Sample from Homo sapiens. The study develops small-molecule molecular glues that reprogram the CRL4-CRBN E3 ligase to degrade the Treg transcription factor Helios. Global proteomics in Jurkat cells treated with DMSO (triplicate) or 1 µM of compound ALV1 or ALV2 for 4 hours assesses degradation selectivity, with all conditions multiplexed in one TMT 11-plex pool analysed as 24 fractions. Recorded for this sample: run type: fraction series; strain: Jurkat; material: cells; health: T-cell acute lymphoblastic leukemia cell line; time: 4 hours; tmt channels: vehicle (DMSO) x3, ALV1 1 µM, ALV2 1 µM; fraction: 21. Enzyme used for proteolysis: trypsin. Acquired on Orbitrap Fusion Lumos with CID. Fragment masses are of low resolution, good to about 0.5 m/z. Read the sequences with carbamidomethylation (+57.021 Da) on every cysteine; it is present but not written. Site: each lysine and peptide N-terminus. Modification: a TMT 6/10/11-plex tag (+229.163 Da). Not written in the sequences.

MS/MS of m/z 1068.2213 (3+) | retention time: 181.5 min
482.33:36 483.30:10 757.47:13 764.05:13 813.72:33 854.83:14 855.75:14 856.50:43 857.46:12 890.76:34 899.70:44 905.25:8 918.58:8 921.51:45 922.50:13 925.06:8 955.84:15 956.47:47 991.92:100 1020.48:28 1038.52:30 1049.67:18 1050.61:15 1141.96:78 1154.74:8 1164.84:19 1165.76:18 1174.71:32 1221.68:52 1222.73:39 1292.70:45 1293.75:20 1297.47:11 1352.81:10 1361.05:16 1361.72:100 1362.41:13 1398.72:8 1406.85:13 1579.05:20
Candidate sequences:
- FGGEHVPNSPFQVTALAGDQPS(fo)VQPPLR (85%)
Formula: C141[13C]4H221N38[15N]O43 | Precursor error: +0.3 ppm | Share of listed intensity explained: 67% | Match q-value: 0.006 | Protein: Filamin-A (FLNA, P21333) | Residues: 1726-1753 | Protein's organism: Homo sapiens | Observed mass: 3201.642 Da
Annotation:
482.33	y4
921.51	y8
1049.67	y9 +Q
1221.68	y11 +GD
1292.70	y12 +A
905.25	y25+++
757.47	b5
856.50	b6 +V
1154.74	b9 +PNS
1398.72	b11 +PF
764.05	b12++ +Q
813.72	b13++ +V
899.70	b15++ +TA
956.47	b16++ +L
991.92	b17++ +A
1020.48	b18++ +G
1141.96	b20++ +DQ
1297.47	b23++ +PS(fo)V
1361.05	b24++ +Q
483.30	y4 13C
857.46	b6 13C
922.50	y8 13C
1222.73	y11 13C
1293.75	y12 13C